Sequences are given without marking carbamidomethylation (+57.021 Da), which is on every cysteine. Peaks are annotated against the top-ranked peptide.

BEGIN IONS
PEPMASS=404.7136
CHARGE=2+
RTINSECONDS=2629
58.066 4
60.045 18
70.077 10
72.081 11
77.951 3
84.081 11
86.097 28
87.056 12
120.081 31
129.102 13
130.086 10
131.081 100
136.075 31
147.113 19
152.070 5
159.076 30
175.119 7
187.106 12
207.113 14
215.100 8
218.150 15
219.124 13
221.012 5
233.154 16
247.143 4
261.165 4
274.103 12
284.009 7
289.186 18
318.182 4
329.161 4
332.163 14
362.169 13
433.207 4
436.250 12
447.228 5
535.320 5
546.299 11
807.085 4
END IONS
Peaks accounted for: 147.113 is y(1); 218.150 is y(2); 289.186 is y(3); 436.250 is y(4); 535.320 is y(5); 159.076 is b(2); 274.103 is b(3); 129.102 is y(1)-H2O; 130.086 is y(1)-NH3; 60.045 is a(1); 131.081 is a(2); 187.106 is DV-CO internal; 215.100 is DV internal; 247.143 is VF internal; 318.182 is VFA internal; 362.169 is DVF internal; 433.207 is ADVF internal; 72.081 is imm. V; 84.081 is imm. K-NH3; 120.081 is imm. F
Best match: SADVFAAK (99%)
Modifications: none
Error: -0.0 ppm
Explained intensity: 64%
Backbone bonds with an ion: 6 of 7
Source protein: Histidine--tRNA ligase (hisS, Q04I50)

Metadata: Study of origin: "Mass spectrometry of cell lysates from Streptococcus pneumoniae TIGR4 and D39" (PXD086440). The study's record names Streptococcus pneumoniae TIGR4 and Streptococcus pneumoniae D39. Proteins were cut into peptides with trypsin. Instrument for these spectra: Q Exactive HF.